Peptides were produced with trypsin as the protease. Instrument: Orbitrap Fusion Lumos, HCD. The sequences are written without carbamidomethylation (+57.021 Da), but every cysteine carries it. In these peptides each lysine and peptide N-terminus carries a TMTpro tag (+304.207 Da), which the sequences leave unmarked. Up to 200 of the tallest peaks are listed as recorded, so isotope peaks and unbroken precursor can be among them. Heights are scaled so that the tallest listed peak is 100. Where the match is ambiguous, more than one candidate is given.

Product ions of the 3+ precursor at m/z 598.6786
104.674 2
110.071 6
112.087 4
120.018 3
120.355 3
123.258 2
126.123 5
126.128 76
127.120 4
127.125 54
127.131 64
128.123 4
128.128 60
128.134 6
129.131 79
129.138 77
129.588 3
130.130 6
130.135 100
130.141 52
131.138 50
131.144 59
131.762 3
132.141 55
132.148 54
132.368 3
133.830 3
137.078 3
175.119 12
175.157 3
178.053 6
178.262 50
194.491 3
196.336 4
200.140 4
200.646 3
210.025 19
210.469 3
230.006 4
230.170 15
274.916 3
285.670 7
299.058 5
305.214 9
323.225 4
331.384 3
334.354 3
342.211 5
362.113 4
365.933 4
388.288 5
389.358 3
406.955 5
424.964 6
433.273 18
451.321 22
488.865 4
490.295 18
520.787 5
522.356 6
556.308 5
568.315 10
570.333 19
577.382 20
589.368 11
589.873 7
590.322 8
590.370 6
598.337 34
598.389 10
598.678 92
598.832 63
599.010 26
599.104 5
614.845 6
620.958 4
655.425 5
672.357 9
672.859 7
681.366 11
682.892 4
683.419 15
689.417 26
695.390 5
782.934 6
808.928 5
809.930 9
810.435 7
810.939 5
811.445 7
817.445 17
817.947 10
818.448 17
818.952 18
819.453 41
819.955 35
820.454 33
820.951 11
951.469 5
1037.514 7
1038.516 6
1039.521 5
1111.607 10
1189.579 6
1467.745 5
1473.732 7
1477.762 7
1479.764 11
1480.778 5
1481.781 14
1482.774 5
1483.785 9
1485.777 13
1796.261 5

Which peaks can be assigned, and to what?
110.071 H immonium
112.087 R-NH3 immonium
126.123 reporter
126.128 reporter
127.120 reporter
127.125 reporter
127.131 reporter
128.123 reporter
128.128 reporter
128.134 reporter
129.131 reporter
129.138 reporter
130.130 reporter
130.135 reporter
130.141 reporter
131.138 reporter
131.144 reporter
132.141 reporter
132.148 reporter
285.670 b2^2+
305.214 cleaved tag
342.211 b3^2+
433.273 b1
451.321 y1
556.308 y6^2+
570.333 b2
598.678 precursor^3+
599.010 precursor^3+ isotope
614.845 b7^2+
655.425 a3
672.357 b8^2+
672.859 b8^2+ isotope
683.419 b3
695.390 y3
1111.607 y6

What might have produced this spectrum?
QHIPYREDK - 0.99